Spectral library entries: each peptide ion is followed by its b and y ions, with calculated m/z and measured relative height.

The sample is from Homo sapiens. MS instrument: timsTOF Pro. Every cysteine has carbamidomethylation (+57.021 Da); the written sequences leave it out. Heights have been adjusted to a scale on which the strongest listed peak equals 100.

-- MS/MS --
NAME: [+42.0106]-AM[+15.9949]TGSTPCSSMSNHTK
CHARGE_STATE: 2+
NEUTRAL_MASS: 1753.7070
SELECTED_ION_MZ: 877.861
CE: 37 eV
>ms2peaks
419.159 ... 93 = b(4)
506.192 ... 100 = b(5)
804.367 ... 51 = y(7)
1148.482 ... 64 = y(10)
1249.530 ... 75 = y(11)
1494.631 ... 28 = y(14)

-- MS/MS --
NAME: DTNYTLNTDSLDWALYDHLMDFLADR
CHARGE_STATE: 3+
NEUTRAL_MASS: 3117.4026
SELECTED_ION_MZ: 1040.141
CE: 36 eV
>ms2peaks
217.082 ... 56 = b(2)
331.125 ... 74 = b(3)
361.183 ... 50 = y(3)
494.188 ... 100 = b(4)
595.236 ... 30 = b(5)
621.336 ... 42 = y(5)
708.320 ... 23 = b(6)
790.382 ... 27 = y(13)^2
822.363 ... 49 = b(7)
867.403 ... 56 = y(7)
883.422 ... 90 = y(14)^2
923.411 ... 35 = b(8)
940.935 ... 53 = y(15)^2
980.487 ... 26 = y(8)
997.477 ... 12 = y(16)^2
1038.438 ... 13 = b(9)
1040.994 ... 33 = y(17)^2
1125.469 ... 26 = b(10)
1149.031 ... 46 = y(19)^2
1206.052 ... 30 = y(20)^2
1249.544 ... 49 = b(21)^2
1262.594 ... 56 = y(21)^2
1313.118 ... 18 = y(22)^2
1395.636 ... 34 = y(11)

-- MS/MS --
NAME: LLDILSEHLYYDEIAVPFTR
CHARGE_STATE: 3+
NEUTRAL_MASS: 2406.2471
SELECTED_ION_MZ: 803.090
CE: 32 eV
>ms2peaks
342.202 ... 37 = b(3)
402.242 ... 37 = y(7)^2
455.286 ... 43 = b(4)
520.288 ... 100 = y(4)
568.370 ... 29 = b(5)
605.809 ... 69 = y(10)^2
619.356 ... 27 = y(5)
655.403 ... 28 = b(6)
680.861 ... 20 = b(11)^2
690.393 ... 64 = y(6)
738.374 ... 38 = b(12)^2
802.896 ... 60 = b(13)^2
803.477 ... 34 = y(7)
859.438 ... 48 = b(14)^2
894.956 ... 34 = b(15)^2
932.520 ... 52 = y(8)
976.991 ... 39 = y(16)^2
1091.047 ... 26 = y(18)^2
1147.589 ... 20 = y(19)^2
1210.610 ... 21 = y(10)
1360.715 ... 23 = b(11)

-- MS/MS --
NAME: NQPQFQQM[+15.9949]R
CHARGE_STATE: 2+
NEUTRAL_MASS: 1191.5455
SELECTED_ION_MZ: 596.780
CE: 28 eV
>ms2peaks
243.109 ... 64 = b(2)
322.154 ... 58 = y(2)
450.213 ... 54 = y(3)
468.220 ... 36 = b(4)
578.271 ... 41 = y(4)
725.340 ... 36 = y(5)
853.398 ... 59 = y(6)
871.406 ... 21 = b(7)
950.451 ... 100 = y(7)
1078.510 ... 19 = y(8)

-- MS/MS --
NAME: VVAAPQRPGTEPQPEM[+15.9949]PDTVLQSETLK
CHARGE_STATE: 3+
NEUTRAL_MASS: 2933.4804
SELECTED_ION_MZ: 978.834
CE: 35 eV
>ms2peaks
270.181 ... 36 = b(3)
341.218 ... 79 = b(4)
490.287 ... 23 = y(4)
577.319 ... 41 = y(5)
615.832 ... 53 = y(11)^2
666.357 ... 6 = b(13)^2
689.350 ... 53 = y(12)^2
705.378 ... 34 = y(6)
722.431 ... 39 = b(7)
779.405 ... 26 = b(15)^2
802.398 ... 100 = y(14)^2
818.462 ... 21 = y(7)
852.922 ... 65 = b(16)^2
866.427 ... 5 = y(15)^2
914.953 ... 36 = y(16)^2
979.475 ... 31 = y(17)^2
1018.578 ... 57 = y(9)
1059.020 ... 36 = b(20)^2
1106.595 ... 12 = b(11)
1107.036 ... 68 = y(20)^2
1203.648 ... 26 = b(12)
1230.658 ... 25 = y(11)
1331.707 ... 44 = b(13)
1333.161 ... 53 = y(24)^2
1368.679 ... 23 = y(25)^2
1377.693 ... 24 = y(12)
1603.788 ... 25 = y(14)

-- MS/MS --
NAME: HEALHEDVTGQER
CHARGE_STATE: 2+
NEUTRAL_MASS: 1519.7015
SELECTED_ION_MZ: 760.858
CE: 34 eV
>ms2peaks
304.162 ... 89 = y(2)
489.242 ... 95 = y(4)
588.289 ... 81 = b(5)
590.289 ... 37 = y(5)
717.331 ... 51 = b(6)
804.385 ... 100 = y(7)
832.358 ... 67 = b(7)
933.427 ... 84 = y(8)
1089.496 ... 88 = b(10)
1217.555 ... 73 = b(11)

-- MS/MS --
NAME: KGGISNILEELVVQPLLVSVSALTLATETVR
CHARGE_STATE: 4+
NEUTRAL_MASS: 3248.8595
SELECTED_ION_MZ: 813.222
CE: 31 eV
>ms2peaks
356.229 ... 71 = b(4)
375.235 ... 42 = y(3)
445.751 ... 92 = y(8)^2
456.761 ... 78 = b(9)^2
504.278 ... 41 = y(4)
521.282 ... 78 = b(10)^2
557.304 ... 28 = b(6)
577.824 ... 81 = b(11)^2
581.327 ... 72 = y(11)^2
605.325 ... 32 = y(5)
627.359 ... 74 = b(12)^2
670.388 ... 45 = b(7)
676.362 ... 78 = y(6)
676.893 ... 28 = b(13)^2
740.922 ... 6 = b(14)^2
783.472 ... 48 = b(8)
789.446 ... 24 = y(7)
789.448 ... 62 = b(15)^2
836.996 ... 50 = y(16)^2
885.522 ... 100 = y(17)^2
890.494 ... 79 = y(8)
902.533 ... 36 = b(17)^2
912.515 ... 45 = b(9)
949.552 ... 28 = y(18)^2
952.067 ... 62 = b(18)^2
1003.578 ... 39 = y(9)
1041.557 ... 30 = b(10)
1074.615 ... 47 = y(10)
1347.748 ... 19 = y(13)
1352.778 ... 34 = b(13)
1446.816 ... 19 = y(14)